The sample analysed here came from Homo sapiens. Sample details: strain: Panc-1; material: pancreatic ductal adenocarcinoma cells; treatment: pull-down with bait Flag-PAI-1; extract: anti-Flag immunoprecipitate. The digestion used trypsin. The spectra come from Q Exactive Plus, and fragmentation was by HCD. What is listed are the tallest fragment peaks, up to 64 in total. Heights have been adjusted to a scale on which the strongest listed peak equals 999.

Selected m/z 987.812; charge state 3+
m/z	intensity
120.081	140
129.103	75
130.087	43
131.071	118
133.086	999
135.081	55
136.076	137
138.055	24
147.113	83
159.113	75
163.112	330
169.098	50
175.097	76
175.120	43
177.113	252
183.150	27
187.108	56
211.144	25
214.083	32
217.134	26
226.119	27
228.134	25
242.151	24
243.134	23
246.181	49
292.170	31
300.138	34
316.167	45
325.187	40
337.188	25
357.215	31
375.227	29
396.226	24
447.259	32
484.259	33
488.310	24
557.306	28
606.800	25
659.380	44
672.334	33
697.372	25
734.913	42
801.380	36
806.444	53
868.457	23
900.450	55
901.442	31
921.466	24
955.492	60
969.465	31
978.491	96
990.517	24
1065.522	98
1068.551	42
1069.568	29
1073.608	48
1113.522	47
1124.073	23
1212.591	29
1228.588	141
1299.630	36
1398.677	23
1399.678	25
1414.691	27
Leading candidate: SVPAFLQDEVSGSVMSVYSGDFGNLEVK
Probability correct: 90%
Close rivals: none
PTMs: none
Formula: C131H201N31O45S
Monoisotopic mass: 2960.4114 Da
Matched intensity: 37%
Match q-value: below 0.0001
Neutral mass: 2960.414 Da
Residues the ladder does not order: S1-V2, P3-M15, S16-V17, G23-N24
Explained peaks:
- imm F, 120.081
- y1-H2O, 129.103
- y1-NH3, 130.087
- imm Y, 136.076
- y1, 147.113
- a2, 159.113
- b2-H2O, 169.098
- b2, 187.108
- y2, 246.181
- int(PAF), 316.167
- b4-H2O, 337.188
- y3-H2O, 357.215
- y3, 375.227
- b5-H2O, 484.259
- y4, 488.310
- int(PAFLQ), 557.306
- y6, 659.380
- int(PAFLQD), 672.334
- y7, 806.444
- y8, 921.466
- b9-H2O, 969.465
- y9, 978.491
- y10, 1065.522
- b10-H2O, 1068.551
- b12-H2O, 1212.591
- y11, 1228.588
- b13-H2O, 1299.630
- b14-H2O, 1398.677
- b14-NH3, 1399.678
- y13, 1414.691